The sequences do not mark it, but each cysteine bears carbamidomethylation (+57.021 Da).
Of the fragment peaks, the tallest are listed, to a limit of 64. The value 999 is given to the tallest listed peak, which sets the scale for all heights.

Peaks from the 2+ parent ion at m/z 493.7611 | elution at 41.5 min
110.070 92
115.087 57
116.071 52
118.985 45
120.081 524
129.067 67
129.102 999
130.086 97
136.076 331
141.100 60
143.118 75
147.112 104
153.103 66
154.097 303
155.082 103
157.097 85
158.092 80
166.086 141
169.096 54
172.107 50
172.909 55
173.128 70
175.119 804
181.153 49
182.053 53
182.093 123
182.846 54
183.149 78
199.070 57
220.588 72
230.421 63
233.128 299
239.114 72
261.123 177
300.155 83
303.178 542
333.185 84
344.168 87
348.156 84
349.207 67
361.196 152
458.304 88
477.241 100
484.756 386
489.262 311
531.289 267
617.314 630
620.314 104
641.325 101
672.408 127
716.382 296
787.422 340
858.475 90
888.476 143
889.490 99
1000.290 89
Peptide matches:
* QAAVQQWR (confident)
Mods: none; Calculated monoisotopic mass: 985.5094 Da; Mass error: -1.7 ppm; Stretches of unproven order: Q1-A2
Fragment matches: 158.092 -> y1-NH3, 172.107 -> a2, 175.119 -> y1, 182.093 -> b2-H2O, 344.168 -> y2-NH3, 361.196 -> y2, 484.756 -> parent-H2O(2+), 489.262 -> y3, 617.314 -> y4, 716.382 -> y5, 787.422 -> y6

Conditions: Species sampled: Homo sapiens. For these spectra the fragmentation method was HCD.